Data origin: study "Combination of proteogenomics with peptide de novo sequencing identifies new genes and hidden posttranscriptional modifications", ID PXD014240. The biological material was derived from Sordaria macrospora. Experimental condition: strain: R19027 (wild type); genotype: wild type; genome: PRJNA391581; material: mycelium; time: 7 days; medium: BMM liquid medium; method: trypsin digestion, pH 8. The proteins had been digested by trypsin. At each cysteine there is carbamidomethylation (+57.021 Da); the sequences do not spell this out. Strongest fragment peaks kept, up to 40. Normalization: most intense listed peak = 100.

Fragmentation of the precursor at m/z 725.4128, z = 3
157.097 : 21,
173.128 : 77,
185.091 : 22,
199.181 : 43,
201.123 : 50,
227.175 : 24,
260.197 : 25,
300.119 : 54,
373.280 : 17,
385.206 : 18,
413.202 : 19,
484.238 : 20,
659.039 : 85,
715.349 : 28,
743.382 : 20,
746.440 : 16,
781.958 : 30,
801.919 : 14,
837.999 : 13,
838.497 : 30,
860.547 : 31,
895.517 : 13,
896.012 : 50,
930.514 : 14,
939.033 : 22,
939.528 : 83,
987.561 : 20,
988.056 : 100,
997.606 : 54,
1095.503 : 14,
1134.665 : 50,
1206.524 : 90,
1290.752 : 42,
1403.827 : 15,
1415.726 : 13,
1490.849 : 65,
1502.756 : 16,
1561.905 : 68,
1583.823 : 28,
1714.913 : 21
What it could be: {"VTPSDLASLGVHHSTLSVLLK": "firm"}
Mass error: +2.7 ppm
Bond coverage: 14 of 20
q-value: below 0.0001
Protein match: Aminomethyltransferase (SMACR_04291, A0A8S9A1M3)
Protein positions: 143-163
Species: Sordaria macrospora
Observed mass: 2173.217 Da
Peak labels:
157.097 : 21 "internal-GV",
173.128 : 77 "a2",
185.091 : 22 "internal-PS",
199.181 : 43 "internal-LL-CO",
201.123 : 50 "b2",
227.175 : 24 "internal-LL",
260.197 : 25 "y2",
300.119 : 54 "internal-PSD",
373.280 : 17 "y3",
385.206 : 18 "b4",
413.202 : 19 "internal-PSDL",
484.238 : 20 "internal-PSDLA",
659.039 : 85 "none",
715.349 : 28 "none",
743.382 : 20 "none",
746.440 : 16 "none",
781.958 : 30 "none",
801.919 : 14 "none",
837.999 : 13 "y16^2",
838.497 : 30 "none",
860.547 : 31 "y8",
895.517 : 13 "y17^2",
896.012 : 50 "none",
930.514 : 14 "y18-NH3^2",
939.033 : 22 "y18^2",
939.528 : 83 "none",
987.561 : 20 "y19^2",
988.056 : 100 "none",
997.606 : 54 "y9",
1095.503 : 14 "none",
1134.665 : 50 "y10",
1206.524 : 90 "none",
1290.752 : 42 "y12",
1403.827 : 15 "y13",
1415.726 : 13 "none",
1490.849 : 65 "y14",
1502.756 : 16 "b15",
1561.905 : 68 "y15",
1583.823 : 28 "none",
1714.913 : 21 "none"